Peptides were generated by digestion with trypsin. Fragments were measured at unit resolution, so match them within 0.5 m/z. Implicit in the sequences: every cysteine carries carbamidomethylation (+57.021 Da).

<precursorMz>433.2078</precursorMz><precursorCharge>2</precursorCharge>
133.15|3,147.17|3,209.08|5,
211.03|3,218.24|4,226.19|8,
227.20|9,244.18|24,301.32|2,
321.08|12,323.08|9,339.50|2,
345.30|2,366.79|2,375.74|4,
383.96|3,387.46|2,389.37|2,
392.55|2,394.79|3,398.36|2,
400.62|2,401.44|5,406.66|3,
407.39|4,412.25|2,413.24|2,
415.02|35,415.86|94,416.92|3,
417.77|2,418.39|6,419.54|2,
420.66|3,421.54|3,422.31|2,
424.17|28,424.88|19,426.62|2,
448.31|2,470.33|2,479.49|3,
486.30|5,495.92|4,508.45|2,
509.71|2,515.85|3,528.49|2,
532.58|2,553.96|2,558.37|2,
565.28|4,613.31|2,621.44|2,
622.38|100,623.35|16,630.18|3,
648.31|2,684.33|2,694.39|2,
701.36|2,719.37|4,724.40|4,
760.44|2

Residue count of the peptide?
Peptide length = 8 residues.

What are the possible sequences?
1. DQGM(+15.99)SLAK	firm

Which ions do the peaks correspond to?
147.17 [y1], 218.24 [y2], 418.39 [y4], 565.28 [y5], 622.38 [y6], 375.74 [y7++], 244.18 [b2], 301.32 [b3], 648.31 [b6], 719.37 [b7], 226.19 [b2-H2O], 227.20 [b2-NH3], 424.17 [p-H2O++], 419.54 [y4 isotope], 623.35 [y6 isotope]

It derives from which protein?
small monomeric GTPase (A0A8W8LJN0), residues 134 to 141; it is shared, with other genes numbering 6.

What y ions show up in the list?
y1, y2, y4, y5, y6 and y7.

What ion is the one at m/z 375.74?
m/z: 375.74 | Ion: y7++ | Description: the last 7 residues (QGMSLAK), charge 2+